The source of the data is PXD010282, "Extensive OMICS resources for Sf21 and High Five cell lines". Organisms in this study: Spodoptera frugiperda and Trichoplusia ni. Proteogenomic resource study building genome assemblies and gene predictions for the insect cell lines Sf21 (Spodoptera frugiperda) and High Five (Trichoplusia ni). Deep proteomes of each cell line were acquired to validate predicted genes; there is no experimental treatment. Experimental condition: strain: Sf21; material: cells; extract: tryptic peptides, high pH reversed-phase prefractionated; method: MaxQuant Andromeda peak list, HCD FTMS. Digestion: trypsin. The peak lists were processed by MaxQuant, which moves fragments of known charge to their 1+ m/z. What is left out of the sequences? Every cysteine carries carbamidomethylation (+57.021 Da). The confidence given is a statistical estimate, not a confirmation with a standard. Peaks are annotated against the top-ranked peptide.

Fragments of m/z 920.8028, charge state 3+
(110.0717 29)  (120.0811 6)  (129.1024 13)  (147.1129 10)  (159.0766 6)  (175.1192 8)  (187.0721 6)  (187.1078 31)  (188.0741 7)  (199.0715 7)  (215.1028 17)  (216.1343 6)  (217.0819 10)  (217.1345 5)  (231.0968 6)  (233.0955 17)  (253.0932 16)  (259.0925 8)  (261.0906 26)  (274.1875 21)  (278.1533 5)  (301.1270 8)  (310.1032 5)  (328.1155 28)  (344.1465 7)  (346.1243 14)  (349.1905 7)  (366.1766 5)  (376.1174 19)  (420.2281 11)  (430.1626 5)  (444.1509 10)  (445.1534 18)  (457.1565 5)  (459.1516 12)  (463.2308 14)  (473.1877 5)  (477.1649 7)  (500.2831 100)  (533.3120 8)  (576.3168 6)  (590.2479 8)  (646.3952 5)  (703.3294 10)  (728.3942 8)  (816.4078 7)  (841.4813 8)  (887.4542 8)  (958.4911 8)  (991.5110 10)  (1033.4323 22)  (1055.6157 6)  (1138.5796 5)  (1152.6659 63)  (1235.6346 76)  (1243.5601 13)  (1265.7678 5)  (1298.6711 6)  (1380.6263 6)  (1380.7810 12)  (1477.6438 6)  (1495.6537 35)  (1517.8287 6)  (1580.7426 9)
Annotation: 175.1192 is y1 +R, 274.1875 is y2 +V, 500.2831 is y4 +PE, 728.3942 is y6 +LD, 841.4813 is y7 +L, 1055.6157 is y9 +TL, 1152.6659 is y10 +P, 1380.7810 is y12 +DL, 1517.8287 is y13 +H, 215.1028 is b2 +DV, 344.1465 is b3 +E, 473.1877 is b4 +E, 1033.4323 is b9, 1243.5601 is b11 +PL, 1380.6263 is b12 +H, 1495.6537 is b13 +D, 1477.6438 is b13-H2O, 187.1078 is a2, 199.0715 is int ES-H2O, 216.1343 is int SK, 217.0819 is int ES, 231.0968 is int TE, 253.0932 is int HD, 259.0925 is int EE, 328.1155 is int EES-H2O, 346.1243 is int EES, 366.1766 is int LHD, 463.2308 is int DPLH, 576.3168 is int PLHDL, 110.0717 is imm H
Matches:
  DVEESKTEDPLHDLPTLLLDPEVR: 99%
Mods: none | Formula: C120H194N30O44 | Error: +0.0 ppm | Cleavages seen: 14 of 23 | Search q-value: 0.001 | Order not shown by the fragments: D1-V2, S5-D9, P10-L11, T16-L17, L19-D20, P21-E22